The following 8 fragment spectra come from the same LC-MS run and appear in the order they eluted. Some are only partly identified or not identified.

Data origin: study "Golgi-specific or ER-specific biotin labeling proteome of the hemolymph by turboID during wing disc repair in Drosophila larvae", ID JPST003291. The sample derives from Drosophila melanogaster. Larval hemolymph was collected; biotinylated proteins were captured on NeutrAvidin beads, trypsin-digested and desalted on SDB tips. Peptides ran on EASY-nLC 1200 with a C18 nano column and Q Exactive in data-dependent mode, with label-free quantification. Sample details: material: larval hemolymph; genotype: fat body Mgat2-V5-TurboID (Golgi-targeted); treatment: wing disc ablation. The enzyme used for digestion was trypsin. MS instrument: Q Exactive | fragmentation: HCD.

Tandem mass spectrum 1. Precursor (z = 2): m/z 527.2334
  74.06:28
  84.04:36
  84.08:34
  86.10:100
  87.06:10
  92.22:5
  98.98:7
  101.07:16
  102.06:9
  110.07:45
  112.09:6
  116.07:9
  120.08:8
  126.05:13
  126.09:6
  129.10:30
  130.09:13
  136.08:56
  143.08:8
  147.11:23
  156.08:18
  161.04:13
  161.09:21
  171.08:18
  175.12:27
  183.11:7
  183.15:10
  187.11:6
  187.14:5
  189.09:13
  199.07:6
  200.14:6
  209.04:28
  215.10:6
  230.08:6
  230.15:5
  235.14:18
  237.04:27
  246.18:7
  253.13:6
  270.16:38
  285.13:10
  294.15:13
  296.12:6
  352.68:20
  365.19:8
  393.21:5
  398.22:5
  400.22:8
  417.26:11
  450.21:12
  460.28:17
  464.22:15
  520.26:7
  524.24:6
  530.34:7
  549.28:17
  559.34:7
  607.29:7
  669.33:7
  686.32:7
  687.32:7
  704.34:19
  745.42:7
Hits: {"SC[+45.9877]LPSHQVH": 0.70}
Assignments:
86.10,L/I immonium
110.07,H immonium
84.04,Q-NH3 immonium
209.04,a(2)
237.04,b(2)
352.68,y(6)(2+)
704.34,y(6)
156.08,y(1)
549.28,internal PSHQV
101.07,Q immonium
450.21,internal PSHQ
365.19,y(3)-H2O
607.29,y(5)
687.32,y(6)-NH3
520.26,y(4)

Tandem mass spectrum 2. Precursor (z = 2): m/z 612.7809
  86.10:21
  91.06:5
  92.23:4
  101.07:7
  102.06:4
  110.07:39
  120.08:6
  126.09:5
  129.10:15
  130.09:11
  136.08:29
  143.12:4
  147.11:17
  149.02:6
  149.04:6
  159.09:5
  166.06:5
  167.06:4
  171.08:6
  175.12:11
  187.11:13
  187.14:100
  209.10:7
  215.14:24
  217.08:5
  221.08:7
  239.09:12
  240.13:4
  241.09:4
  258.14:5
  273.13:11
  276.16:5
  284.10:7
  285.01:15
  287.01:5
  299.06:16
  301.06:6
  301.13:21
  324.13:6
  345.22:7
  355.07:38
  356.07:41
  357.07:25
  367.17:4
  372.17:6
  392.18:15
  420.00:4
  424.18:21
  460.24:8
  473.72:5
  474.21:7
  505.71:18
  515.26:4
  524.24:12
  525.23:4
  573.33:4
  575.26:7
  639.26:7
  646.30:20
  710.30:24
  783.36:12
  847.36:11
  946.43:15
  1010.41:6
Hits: {"TIYHADTM[Oxidation]EK": 0.99}
Assignments:
187.14,a(2)
110.07,H immonium
136.08,Y immonium
215.14,b(2)
710.30,y(6)
86.10,L/I immonium
301.13,internal YH
424.18,y(7)(2+)
646.30,y(6)-CH4SO
505.71,y(8)(2+)
147.11,y(1)
129.10,y(1)-H2O
392.18,y(7)-CH4SO(2+)
524.24,y(4)
783.36,y(7)-CH4SO
847.36,y(7)
273.13,internal YH-CO
130.09,y(1)-NH3
460.24,y(4)-CH4SO
639.26,y(5)
575.26,y(5)-CH4SO
209.10,internal HA
1010.41,y(8)
324.13,internal HAD
372.17,internal YHA
276.16,y(2)
258.14,y(2)-H2O
473.72,y(8)-CH4SO(2+)
217.08,internal DT
102.06,E immonium
515.26,b(4)

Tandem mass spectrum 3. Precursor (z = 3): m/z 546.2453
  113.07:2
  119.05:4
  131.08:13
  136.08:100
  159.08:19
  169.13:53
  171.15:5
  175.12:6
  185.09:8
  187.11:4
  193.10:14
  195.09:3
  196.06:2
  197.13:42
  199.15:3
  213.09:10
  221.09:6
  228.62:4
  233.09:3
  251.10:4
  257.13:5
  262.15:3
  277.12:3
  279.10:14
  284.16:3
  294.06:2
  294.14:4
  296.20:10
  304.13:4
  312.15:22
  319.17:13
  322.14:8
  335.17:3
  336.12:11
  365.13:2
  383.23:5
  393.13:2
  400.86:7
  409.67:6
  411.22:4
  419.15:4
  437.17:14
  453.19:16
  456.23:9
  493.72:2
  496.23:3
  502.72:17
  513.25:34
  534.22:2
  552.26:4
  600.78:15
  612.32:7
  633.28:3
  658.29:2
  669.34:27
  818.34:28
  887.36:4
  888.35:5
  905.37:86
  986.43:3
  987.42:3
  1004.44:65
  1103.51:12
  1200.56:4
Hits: {"TGYDPVVSC[+45.9877]GVGHGSR": 0.90}
Assignments:
136.08,Y immonium
905.37,y(9)
1004.44,y(10)
169.13,internal PV-CO
197.13,internal PV
513.25,y(5)
818.34,y(8)
669.34,y(7)
312.15,internal DPV
159.08,b(2)
502.72,y(10)(2+)
453.19,y(9)(2+)
600.78,y(12)(2+)
437.17,b(4)
193.10,internal GY-CO
279.10,internal YD
319.17,y(3)
131.08,a(2)
1103.51,y(11)
336.12,internal GYD
296.20,internal PVV
213.09,internal DP
456.23,y(4)
322.14,b(3)
185.09,internal DP-CO
612.32,y(6)
221.09,internal GY
175.12,y(1)
409.67,y(8)(2+)
171.15,internal VV-CO
383.23,internal PVVS
888.35,y(9)-NH3
257.13,y(5)(2+)
552.26,y(11)(2+)
887.36,y(9)-H2O
304.13,b(3)-H2O
411.22,internal DPVV
228.62,y(4)(2+)
251.10,internal YD-CO
1200.56,y(12)
187.11,internal VS
294.14,a(3)
419.15,b(4)-H2O
335.17,y(7)(2+)
987.42,y(10)-NH3
633.28,b(6)
986.43,y(10)-H2O
195.09,internal GH
262.15,y(2)
496.23,y(5)-NH3
199.15,internal VV
393.13,internal VSC[+45.9877]G
534.22,b(5)
294.06,internal SC[+45.9877]G
493.72,y(10)-H2O(2+)

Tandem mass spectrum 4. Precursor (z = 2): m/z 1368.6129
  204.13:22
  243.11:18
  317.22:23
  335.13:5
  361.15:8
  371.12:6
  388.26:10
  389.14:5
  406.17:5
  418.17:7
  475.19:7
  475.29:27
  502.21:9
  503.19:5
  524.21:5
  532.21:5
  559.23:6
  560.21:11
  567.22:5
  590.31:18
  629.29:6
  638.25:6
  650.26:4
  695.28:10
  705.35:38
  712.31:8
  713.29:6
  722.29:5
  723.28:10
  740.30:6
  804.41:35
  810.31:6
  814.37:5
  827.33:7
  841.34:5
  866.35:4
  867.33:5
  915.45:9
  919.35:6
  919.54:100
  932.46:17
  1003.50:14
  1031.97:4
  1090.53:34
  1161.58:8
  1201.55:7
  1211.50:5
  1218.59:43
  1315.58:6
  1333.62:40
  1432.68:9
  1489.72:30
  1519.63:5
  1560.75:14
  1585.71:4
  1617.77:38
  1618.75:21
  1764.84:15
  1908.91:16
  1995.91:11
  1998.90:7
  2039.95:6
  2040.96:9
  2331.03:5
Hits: {"NAGYGGGYSGSFGAGVDGASAQVDDSALGK picked at isotope +1": 0.99}
Assignments:
1218.59,y(13)
1333.62,y(14)
1617.77,y(18)
705.35,y(7)
804.41,y(8)
1090.53,y(11)
1489.72,y(16)
475.29,y(5)
317.22,y(3)
204.13,y(2)
590.31,y(6)
243.11,b(3)
932.46,y(9)
1908.91,y(21)
1764.84,y(19)
1003.50,y(10)
1560.75,y(17)
1995.91,y(22)
560.21,b(7)-NH3
388.26,y(4)
723.28,b(8)-NH3
915.45,y(9)-NH3
1432.68,y(15)
502.21,b(6)-H2O
1161.58,y(12)
712.31,a(8)
827.33,b(9)
1201.55,y(13)-NH3
740.30,b(8)
810.31,b(9)-NH3
559.23,b(7)-H2O
335.13,internal GYGG
867.33,b(10)-NH3
503.19,b(6)-NH3
722.29,b(8)-H2O
406.17,b(4)
866.35,b(10)-H2O

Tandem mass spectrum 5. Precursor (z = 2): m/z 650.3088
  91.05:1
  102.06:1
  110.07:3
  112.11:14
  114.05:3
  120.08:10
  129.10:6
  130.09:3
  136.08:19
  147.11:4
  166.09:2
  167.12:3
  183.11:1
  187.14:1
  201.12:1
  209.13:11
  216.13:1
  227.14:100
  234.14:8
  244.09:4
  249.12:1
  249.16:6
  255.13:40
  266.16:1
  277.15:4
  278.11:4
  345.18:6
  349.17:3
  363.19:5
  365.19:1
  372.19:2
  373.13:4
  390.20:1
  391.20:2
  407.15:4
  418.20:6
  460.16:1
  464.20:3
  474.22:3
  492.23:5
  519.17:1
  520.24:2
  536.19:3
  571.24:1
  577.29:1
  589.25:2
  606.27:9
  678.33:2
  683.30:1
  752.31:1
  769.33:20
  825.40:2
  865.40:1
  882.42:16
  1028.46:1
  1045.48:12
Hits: {"[Delta:H(2)C(2)]-DLYLYNEESK": 0.85}
Assignments:
227.14,a(2)
255.13,b(2)
769.33,y(6)
136.08,Y immonium
882.42,y(7)
1045.48,y(8)
606.27,y(5)
234.14,y(2)
129.10,y(1)-H2O
418.20,b(3)
249.16,internal LY-CO
345.18,y(3)-H2O
492.23,y(4)
363.19,y(3)
278.11,internal YN
244.09,internal NE
147.11,y(1)
277.15,internal LY
407.15,internal YNE
373.13,internal NEE
114.05,a(1)
130.09,y(1)-NH3
474.22,y(4)-H2O
536.19,internal YNEE
391.20,internal LYN
589.25,y(5)-NH3
520.24,internal LYNE
216.13,y(2)-H2O
102.06,E immonium
752.31,y(6)-NH3
1028.46,y(8)-NH3
390.20,a(3)
865.40,y(7)-NH3

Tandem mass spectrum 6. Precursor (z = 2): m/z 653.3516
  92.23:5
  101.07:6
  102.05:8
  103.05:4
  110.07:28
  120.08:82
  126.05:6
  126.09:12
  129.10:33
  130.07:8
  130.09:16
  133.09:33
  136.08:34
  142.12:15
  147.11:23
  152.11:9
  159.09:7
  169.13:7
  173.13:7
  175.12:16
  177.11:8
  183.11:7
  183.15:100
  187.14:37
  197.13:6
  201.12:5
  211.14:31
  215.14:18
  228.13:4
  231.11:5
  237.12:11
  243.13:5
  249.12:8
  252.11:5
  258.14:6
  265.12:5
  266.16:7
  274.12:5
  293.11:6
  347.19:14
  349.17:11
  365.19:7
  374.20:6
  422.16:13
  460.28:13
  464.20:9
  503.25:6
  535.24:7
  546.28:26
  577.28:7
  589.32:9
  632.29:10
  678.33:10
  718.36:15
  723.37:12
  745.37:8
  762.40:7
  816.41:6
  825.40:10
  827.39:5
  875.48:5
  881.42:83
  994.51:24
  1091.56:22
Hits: {"LTPIYEELAQ[Deamidated]K": 0.98}
Assignments:
881.42,y(7)
187.14,a(2)
136.08,Y immonium
129.10,y(1)-H2O
546.28,y(9)(2+)
994.51,y(8)
147.11,y(1)
1091.56,y(9)
215.14,b(2)
130.09,y(1)-NH3
718.36,y(6)
347.19,y(3)
422.16,internal YEE
460.28,y(4)
632.29,internal PIYEE
589.32,y(5)
102.05,E immonium
745.37,internal PIYEEL
535.24,internal IYEE
503.25,internal PIYE
258.14,y(2)-H2O
197.13,b(2)-H2O
374.20,internal PIY

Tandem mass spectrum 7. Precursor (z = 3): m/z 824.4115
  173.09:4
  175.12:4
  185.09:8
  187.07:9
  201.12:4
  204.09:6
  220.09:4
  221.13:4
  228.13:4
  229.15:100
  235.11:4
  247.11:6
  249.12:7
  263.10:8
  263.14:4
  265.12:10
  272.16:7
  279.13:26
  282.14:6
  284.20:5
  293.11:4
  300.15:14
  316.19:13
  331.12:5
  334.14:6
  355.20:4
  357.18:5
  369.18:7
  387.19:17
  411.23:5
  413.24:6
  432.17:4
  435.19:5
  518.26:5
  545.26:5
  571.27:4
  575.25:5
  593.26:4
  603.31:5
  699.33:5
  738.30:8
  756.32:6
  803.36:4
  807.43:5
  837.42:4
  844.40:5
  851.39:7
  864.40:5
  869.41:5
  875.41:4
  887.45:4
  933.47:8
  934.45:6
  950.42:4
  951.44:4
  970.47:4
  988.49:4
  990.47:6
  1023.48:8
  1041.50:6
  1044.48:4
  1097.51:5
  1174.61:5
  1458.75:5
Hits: {"GEFTGTYITAVTATSNEIK[Acetyl]ESPL": 0.90}
Assignments:
229.15,y(2)
387.19,internal K[Acetyl]ES
316.19,y(3)
187.07,b(2)
738.30,b(7)-H2O
1023.48,b(10)-H2O
369.18,internal K[Acetyl]ES-H2O
272.16,internal TAV
851.39,b(8)-H2O
756.32,b(7)
1041.50,b(10)
334.14,b(3)
413.24,internal EIK[Acetyl]
331.12,internal SNE
357.18,internal NEI
435.19,b(4)
869.41,b(8)
575.25,b(6)-H2O
970.47,b(9)
432.17,internal TSNE
593.26,b(6)

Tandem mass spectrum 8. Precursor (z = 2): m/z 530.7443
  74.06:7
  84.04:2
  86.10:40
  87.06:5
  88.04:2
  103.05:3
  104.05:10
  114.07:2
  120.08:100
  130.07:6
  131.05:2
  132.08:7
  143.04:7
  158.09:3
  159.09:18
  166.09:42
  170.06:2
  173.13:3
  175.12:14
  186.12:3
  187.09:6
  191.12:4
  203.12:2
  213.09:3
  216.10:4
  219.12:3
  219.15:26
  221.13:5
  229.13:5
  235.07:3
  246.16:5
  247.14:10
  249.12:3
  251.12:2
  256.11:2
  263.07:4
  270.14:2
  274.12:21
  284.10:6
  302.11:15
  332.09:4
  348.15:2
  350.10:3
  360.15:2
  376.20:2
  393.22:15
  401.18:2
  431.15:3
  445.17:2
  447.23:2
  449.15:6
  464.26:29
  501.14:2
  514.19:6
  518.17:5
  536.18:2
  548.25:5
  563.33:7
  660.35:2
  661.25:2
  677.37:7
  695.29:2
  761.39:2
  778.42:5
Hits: {"FVWDM[Oxidation]SLF": 0.40}
Assignments:
120.08,F immonium
166.09,y(1)
86.10,L/I immonium
219.15,a(2)
274.12,internal WD-CO
159.09,W immonium
302.11,internal WD
104.05,M immonium
247.14,b(2)
449.15,internal WDM[Oxidation]
229.13,b(2)-H2O
548.25,b(4)
332.09,internal DM[Oxidation]S-H2O
263.07,internal DM[Oxidation]
350.10,internal DM[Oxidation]S
235.07,internal M[Oxidation]S
536.18,internal WDM[Oxidation]S
88.04,D immonium
401.18,internal VWD
695.29,b(5)